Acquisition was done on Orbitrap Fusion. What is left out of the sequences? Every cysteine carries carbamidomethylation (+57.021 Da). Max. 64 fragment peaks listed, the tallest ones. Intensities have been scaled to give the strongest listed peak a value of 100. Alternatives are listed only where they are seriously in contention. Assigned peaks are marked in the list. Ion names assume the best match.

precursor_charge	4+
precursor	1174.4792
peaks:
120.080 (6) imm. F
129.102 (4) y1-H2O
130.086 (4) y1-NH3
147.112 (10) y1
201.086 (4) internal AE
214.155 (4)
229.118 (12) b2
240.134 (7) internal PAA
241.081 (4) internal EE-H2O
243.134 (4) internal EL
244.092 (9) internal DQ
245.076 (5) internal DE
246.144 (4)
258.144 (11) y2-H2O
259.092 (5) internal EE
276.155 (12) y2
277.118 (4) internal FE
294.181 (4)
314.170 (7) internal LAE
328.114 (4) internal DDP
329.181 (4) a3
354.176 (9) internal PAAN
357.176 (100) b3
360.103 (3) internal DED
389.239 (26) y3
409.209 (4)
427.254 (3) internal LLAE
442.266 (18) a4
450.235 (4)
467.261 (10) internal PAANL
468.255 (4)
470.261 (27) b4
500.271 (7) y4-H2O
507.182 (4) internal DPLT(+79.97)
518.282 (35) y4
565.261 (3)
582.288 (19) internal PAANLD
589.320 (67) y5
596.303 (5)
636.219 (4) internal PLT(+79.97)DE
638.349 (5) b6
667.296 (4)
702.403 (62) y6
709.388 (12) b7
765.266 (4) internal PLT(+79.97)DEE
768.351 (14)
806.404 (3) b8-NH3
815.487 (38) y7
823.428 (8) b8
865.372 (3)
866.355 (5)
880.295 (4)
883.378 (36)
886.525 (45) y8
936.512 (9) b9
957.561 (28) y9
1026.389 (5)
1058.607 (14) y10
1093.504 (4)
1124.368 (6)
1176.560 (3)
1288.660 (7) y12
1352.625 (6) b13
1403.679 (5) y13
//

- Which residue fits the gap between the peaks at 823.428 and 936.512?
  Here the gap is 113.084, a match for leucine or isoleucine (L/I) with its residue mass of 113.084.

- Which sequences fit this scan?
  LDQIPAANLDADDPLT(+79.97)DEEDEDFEEES(+79.97)DDDDTAALLAELEK
ID confidence: 0.99